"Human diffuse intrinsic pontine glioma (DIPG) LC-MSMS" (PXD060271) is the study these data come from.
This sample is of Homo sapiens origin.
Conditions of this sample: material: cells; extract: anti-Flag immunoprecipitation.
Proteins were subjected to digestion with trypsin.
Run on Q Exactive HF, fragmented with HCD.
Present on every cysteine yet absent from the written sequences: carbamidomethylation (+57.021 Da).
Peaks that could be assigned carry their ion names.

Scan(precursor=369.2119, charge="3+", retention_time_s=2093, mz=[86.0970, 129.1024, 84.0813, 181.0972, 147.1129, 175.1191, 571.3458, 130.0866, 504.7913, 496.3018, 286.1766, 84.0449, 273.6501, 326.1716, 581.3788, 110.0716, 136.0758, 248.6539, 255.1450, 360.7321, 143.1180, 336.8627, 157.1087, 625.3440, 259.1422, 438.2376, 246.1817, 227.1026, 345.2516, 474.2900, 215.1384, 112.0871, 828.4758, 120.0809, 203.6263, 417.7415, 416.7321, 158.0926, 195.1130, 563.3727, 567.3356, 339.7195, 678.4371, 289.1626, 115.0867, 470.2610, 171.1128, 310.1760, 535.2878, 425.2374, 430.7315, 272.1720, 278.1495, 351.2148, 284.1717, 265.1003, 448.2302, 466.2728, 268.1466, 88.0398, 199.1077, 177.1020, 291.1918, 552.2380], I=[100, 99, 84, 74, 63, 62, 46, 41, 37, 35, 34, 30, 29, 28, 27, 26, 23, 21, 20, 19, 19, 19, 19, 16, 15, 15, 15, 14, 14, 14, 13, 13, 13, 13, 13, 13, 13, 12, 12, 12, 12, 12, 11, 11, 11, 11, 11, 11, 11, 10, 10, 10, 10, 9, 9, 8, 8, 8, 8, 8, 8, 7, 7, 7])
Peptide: no peptide assigned
Precursor neutral mass: 1104.614 Da